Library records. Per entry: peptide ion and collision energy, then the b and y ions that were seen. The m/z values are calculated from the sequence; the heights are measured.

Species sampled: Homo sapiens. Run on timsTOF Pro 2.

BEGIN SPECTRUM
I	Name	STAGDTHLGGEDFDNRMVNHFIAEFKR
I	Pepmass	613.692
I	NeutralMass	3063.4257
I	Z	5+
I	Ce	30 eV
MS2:
763.446 <100.00> (y_6)
650.362 <87.84> (y_5)
524.290 <60.69> (y_8^2)
774.417 <45.70> (y_12^2)
910.515 <45.70> (y_7)
382.227 <36.43> (y_6^2)
670.279 <36.43> (b_7)
END SPECTRUM

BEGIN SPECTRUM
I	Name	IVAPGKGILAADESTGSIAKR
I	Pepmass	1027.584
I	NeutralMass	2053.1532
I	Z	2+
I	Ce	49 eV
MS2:
948.511 <100.00> (y_9)
1106.657 <77.34> (b_12)
849.556 <64.94> (b_9)
736.472 <61.87> (b_8)
574.367 <60.84> (y_5)
1488.802 <47.41> (y_15)
920.593 <46.39> (b_10)
1063.538 <43.31> (y_10)
END SPECTRUM

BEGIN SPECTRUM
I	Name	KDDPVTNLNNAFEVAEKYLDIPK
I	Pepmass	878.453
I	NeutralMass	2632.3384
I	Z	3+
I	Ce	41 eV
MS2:
357.250 <100.00> (y_3)
1139.055 <100.00> (b_20^2)
875.954 <97.41> (y_15^2)
1253.129 <81.84> (y_22^2)
1195.597 <79.20> (b_21^2)
1182.575 <57.13> (b_11)
1076.599 <53.22> (y_9)
1304.710 <42.85> (y_11)
932.496 <25.98> (y_16^2)
END SPECTRUM

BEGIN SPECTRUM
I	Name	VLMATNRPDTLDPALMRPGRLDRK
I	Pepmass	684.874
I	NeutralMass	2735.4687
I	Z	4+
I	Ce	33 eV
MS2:
213.160 <100.00> (b_2)
869.991 <98.88> (y_15^2)
998.509 <85.55> (b_9)
976.031 <83.35> (y_17^2)
705.412 <72.22> (y_12^2)
712.864 <70.02> (b_13^2)
344.200 <66.65> (b_3)
1212.641 <47.78> (b_11)
927.504 <43.33> (y_16^2)
883.482 <34.45> (b_8)
1327.667 <12.22> (b_12)
END SPECTRUM

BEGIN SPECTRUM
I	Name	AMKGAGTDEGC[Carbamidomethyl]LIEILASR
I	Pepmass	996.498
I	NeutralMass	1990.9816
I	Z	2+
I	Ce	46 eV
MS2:
459.238 <100.00> (b_5)
688.399 <89.11> (y_6)
617.308 <88.04> (b_7)
446.272 <68.46> (y_4)
801.483 <68.46> (y_7)
861.377 <64.11> (b_9)
1078.429 <59.77> (b_11)
388.201 <58.69> (b_4)
1433.640 <57.62> (b_14)
1304.597 <56.54> (b_13)
732.334 <55.42> (b_8)
333.188 <53.27> (y_3)
1533.758 <50.00> (y_14)
1546.724 <50.00> (b_15)
1604.795 <48.90> (y_15)
559.356 <47.83> (y_5)
1131.619 <44.56> (y_10)
1260.662 <44.56> (y_11)
1661.816 <44.56> (y_16)
516.260 <40.21> (b_6)
331.180 <39.14> (b_3)
1476.736 <31.52> (y_13)
END SPECTRUM

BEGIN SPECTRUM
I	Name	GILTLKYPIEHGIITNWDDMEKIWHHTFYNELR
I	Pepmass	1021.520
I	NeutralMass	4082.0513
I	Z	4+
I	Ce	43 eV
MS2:
1268.079 <100.00> (y_19^2)
774.961 <93.90> (b_14^2)
701.836 <83.98> (y_10^2)
758.378 <74.02> (y_11^2)
540.267 <72.51> (y_8^2)
1220.615 <56.49> (b_21^2)
942.468 <54.98> (y_7)
1090.573 <53.42> (b_19^2)
385.245 <49.61> (b_4)
626.424 <45.80> (b_6)
498.329 <44.26> (b_5)
1128.666 <40.45> (b_10)
1079.527 <37.40> (y_8)
1402.665 <25.20> (y_10)
1265.725 <17.55> (b_11)
789.487 <16.80> (b_7)
END SPECTRUM

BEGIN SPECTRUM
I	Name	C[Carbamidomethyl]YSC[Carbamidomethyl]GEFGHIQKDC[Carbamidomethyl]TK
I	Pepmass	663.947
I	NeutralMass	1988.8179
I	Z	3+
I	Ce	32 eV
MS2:
710.338 <100.00> (y_12^2)
833.869 <87.06> (y_14^2)
543.772 <68.51> (y_9^2)
681.827 <62.35> (y_11^2)
617.306 <54.93> (y_10^2)
411.133 <53.08> (b_3)
892.456 <53.08> (y_7)
779.372 <48.75> (y_6)
915.401 <48.14> (y_15^2)
390.189 <43.82> (y_6^2)
651.313 <43.82> (y_5)
790.353 <41.97> (y_13^2)
549.692 <41.36> (b_9^2)
324.101 <38.89> (b_2)
408.191 <38.89> (y_3)
961.318 <38.89> (b_8)
523.218 <38.28> (y_4)
1029.515 <38.28> (y_8)
791.824 <37.04> (b_13^2)
1086.536 <35.79> (y_9)
757.228 <35.18> (b_6)
571.164 <27.15> (b_4)
734.311 <27.15> (b_12^2)
628.185 <21.61> (b_5)
1233.604 <20.37> (y_10)
1098.377 <5.55> (b_9)
END SPECTRUM

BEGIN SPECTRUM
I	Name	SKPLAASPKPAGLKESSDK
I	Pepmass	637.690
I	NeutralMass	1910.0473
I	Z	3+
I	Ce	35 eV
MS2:
1159.632 <100.00> (y_11)
848.467 <96.39> (y_17^2)
516.272 <81.15> (y_10^2)
693.341 <68.85> (y_6)
565.246 <65.23> (y_5)
1414.754 <57.23> (y_14)
655.377 <43.48> (b_7)
743.399 <42.75> (y_15^2)
799.941 <42.75> (y_16^2)
628.846 <33.33> (y_12^2)
1031.537 <32.62> (y_10)
672.362 <30.44> (y_13^2)
568.345 <17.40> (b_6)
1343.717 <6.52> (y_13)
END SPECTRUM

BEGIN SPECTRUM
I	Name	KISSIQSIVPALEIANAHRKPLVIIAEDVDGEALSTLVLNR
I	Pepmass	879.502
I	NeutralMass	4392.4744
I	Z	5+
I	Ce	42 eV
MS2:
802.478 <100.00> (y_7)
429.258 <61.18> (b_8^2)
683.901 <51.90> (b_13^2)
478.792 <45.14> (b_9^2)
402.246 <35.45> (y_3)
1015.081 <34.59> (b_19^2)
614.398 <33.33> (y_5)
289.162 <32.50> (y_2)
501.314 <31.64> (y_4)
657.393 <30.81> (b_6)
744.425 <29.54> (b_7)
915.562 <27.00> (y_8)
529.334 <25.32> (b_5)
857.509 <23.21> (b_8)
986.599 <22.36> (y_9)
715.446 <21.09> (y_6)
1287.690 <21.09> (y_12)
956.578 <20.25> (b_9)
1172.663 <19.41> (y_11)
1346.815 <16.88> (b_25^2)
END SPECTRUM